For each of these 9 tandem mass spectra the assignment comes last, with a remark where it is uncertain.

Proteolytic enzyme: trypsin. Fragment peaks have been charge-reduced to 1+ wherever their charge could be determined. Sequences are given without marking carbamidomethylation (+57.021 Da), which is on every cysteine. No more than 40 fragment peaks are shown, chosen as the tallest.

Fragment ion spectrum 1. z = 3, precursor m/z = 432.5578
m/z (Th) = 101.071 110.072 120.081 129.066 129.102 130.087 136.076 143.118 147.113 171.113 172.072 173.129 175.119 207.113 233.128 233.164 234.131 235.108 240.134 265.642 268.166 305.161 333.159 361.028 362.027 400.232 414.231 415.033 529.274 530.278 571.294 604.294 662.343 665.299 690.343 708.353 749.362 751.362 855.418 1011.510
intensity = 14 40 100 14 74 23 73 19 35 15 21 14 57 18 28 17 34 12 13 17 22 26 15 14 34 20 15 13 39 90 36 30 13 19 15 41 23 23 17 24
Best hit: GNLGVFHSTAHR
Confidence: probable
Mods: none; Molecular formula: C56H86N20O16; Precursor mass error: -1.2 ppm; Residues the ladder does not order: G1-N2, G4-V5, S8-H11
Peak identities: y1 (175.119) | y5 (571.294) | y6 (708.353) | y7 (855.418) | y9 (1011.510) | b2 (172.072) | y6-H2O (690.343) | H immonium (110.072) | F immonium (120.081)

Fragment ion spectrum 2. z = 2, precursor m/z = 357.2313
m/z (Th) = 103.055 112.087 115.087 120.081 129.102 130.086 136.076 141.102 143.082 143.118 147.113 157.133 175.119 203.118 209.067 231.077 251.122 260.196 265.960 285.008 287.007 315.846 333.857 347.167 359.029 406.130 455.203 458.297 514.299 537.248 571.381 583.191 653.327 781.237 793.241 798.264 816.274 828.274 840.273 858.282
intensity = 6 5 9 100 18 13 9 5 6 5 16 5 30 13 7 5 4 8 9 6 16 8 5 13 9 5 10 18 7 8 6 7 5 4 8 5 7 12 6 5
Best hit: AALPTLK
Confidence: likely
Peak identities: y1 (147.113) | y2 (260.196) | y4 (458.297) | y5 (571.381) | b2 (143.082) | y1-H2O (129.102) | y1-NH3 (130.086) | a2 (115.087)

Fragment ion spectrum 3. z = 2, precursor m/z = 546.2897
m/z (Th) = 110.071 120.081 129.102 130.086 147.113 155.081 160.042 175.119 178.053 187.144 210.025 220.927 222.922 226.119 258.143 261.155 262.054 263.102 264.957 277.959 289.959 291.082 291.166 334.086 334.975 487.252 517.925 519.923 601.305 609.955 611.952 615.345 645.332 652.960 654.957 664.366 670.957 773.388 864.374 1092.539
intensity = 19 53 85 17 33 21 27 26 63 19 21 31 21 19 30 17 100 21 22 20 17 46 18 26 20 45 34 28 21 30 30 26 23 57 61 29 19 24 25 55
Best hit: FDTIKPENK
Confidence: confident
Mods: none; Molecular formula: C49H78N12O16; Precursor mass error: -0.9 ppm; Residues the ladder does not order: F1-D2, T3-I4, P6-E7
Peak identities: y1 (147.113) | y2 (261.155) | y4 (487.252) | y5 (615.345) | b2 (263.102) | y1-H2O (129.102) | y1-NH3 (130.086) | F immonium (120.081)

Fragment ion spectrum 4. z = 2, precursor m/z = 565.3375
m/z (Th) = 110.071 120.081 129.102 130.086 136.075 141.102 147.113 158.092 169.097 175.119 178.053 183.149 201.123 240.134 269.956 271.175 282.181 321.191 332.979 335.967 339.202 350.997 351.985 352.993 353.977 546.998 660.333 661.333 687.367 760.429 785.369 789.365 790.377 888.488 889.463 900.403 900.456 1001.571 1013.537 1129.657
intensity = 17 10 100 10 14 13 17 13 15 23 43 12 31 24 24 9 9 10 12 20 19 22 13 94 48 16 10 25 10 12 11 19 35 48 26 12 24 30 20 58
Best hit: KLGASLTVNAR
Confidence: probable
Mods: none; Molecular formula: C48H88N16O15; Precursor mass error: -0.9 ppm; Residues the ladder does not order: G3-A4, S5-A10
Peak identities: y1 (175.119) | y7 (760.429) | y9 (888.488) | y10 (1001.571) | y1-NH3 (158.092) | b3-NH3 (282.181)

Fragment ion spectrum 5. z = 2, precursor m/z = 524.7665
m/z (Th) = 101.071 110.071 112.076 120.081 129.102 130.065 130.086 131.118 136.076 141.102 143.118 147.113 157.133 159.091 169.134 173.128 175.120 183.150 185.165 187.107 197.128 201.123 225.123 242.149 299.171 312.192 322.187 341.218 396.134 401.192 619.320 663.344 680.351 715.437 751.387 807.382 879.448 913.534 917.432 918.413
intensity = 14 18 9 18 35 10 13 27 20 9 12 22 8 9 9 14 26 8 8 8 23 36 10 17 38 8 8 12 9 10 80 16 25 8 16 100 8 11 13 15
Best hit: LQGMPEFAR
Confidence: likely
Peak identities: y1 (175.120) | y5 (619.320) | y7 (807.382) | b2 (242.149) | b3 (299.171) | y8-H2O (917.432) | y8-NH3 (918.413) | b2-NH3 (225.123) | Q immonium (101.071) | F immonium (120.081)

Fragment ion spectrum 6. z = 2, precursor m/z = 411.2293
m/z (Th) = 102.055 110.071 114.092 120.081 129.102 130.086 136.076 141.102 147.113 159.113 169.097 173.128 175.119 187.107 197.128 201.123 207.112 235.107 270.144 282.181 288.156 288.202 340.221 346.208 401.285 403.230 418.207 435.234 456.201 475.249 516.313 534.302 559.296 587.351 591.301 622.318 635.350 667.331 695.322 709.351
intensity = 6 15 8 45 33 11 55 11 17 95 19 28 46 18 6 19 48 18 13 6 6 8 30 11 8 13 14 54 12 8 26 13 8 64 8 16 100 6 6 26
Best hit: AYALVER
Confidence: likely
Peak identities: y1 (175.119) | y3 (403.230) | y4 (516.313) | y5 (587.351) | b2 (235.107) | a2 (207.112) | E immonium (102.055) | Y immonium (136.076)

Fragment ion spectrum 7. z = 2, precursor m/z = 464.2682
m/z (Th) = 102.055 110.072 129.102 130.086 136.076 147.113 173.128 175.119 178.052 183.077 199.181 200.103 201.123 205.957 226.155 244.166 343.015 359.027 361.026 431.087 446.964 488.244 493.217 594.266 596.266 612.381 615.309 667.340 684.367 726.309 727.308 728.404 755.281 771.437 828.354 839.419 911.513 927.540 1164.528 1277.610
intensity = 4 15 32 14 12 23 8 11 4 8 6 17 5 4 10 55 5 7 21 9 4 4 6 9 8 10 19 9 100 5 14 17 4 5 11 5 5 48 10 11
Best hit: REVLADPK
Confidence: likely
Peak identities: y1 (147.113) | y2 (244.166) | y7 (771.437) | b6 (684.367) | y1-H2O (129.102) | y1-NH3 (130.086) | y2-H2O (226.155) | b6-NH3 (667.340) | E immonium (102.055)

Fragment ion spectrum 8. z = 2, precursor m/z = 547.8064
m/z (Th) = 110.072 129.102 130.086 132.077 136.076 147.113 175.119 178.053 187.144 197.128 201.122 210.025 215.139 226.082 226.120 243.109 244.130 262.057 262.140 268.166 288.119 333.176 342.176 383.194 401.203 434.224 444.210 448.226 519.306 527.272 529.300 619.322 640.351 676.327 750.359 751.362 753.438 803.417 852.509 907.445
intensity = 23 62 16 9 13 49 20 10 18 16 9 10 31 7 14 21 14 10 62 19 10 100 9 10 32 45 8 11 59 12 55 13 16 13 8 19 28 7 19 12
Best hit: NQVLLSQHR
Confidence: probable
Mods: none; Molecular formula: C46H79N17O14; Precursor mass error: -0.9 ppm; Residues the ladder does not order: N1-Q2, S6-H8
Peak identities: y1 (175.119) | y4 (527.272) | y5 (640.351) | y6 (753.438) | y7 (852.509) | b2 (243.109) | b3 (342.176) | b2-NH3 (226.082) | H immonium (110.072)

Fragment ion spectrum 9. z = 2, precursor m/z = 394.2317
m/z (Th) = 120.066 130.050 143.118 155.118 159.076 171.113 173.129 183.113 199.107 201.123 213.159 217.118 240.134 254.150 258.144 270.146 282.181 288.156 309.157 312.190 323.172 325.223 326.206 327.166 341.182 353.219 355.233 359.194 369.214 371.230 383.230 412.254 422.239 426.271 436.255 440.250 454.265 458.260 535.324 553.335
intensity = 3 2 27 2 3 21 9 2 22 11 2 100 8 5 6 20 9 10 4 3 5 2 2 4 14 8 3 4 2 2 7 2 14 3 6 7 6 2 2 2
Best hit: unidentified